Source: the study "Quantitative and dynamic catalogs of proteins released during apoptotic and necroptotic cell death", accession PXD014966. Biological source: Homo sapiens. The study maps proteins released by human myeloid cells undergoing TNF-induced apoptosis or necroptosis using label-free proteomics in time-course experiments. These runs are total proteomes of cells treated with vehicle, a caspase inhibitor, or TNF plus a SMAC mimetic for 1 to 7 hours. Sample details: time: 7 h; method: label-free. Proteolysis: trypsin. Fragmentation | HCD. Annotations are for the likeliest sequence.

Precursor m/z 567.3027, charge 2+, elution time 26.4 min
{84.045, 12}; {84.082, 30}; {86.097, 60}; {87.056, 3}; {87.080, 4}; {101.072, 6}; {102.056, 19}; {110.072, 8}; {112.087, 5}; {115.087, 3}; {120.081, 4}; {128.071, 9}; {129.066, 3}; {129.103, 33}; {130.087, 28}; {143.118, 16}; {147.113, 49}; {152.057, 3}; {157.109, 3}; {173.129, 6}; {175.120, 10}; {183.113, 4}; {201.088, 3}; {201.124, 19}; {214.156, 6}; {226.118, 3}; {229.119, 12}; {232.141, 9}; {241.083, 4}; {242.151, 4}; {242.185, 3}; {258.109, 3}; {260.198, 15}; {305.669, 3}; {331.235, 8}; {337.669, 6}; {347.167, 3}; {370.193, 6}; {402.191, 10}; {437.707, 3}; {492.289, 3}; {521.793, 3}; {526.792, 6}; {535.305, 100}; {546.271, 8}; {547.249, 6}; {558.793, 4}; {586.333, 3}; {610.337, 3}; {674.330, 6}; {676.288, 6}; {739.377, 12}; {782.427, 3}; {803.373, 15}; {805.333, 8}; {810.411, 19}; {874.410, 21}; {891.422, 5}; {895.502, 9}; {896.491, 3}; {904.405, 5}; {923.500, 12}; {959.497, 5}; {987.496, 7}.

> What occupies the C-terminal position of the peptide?
Lysine, written K.

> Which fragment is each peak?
{"Imm-E-H2O": 84.045, "Imm-K-NH3": 84.082, "Imm-L/I": 86.097, "Imm-Q": 101.072, "Imm-E": 102.056, "Imm-R-NH3": 112.087, "y1-H2O+": 129.103, "y1-NH3+": 130.087, "y1+": 147.113, "y2-H2O+": 242.185, "y2+": 260.198, "y3+": 331.235, "b5++": 337.669, "b6++": 402.191, "b7++": 437.707, "precursor-CH4SO++": 535.305, "b4+": 546.271, "precursor-NH3++": 558.793, "b5+": 674.330, "b6-CH4SO+": 739.377, "b6+": 803.373, "b7-CH4SO+": 810.411, "b7+": 874.410, "b8-CH4SO+": 923.500, "y8-H2O+": 959.497, "b8+": 987.496}

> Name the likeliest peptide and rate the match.
RM[+15.9949]EIQEAIK
Est. probability: 0.99

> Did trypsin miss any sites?
Yes, 1: after R1.

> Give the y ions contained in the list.
y1, y2 and y3.

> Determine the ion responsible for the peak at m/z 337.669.
m/z 337.669: b5++, the first 5 residues (RMEIQ), charge 2+.

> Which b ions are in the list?
b4, b5, b6, b7 and b8.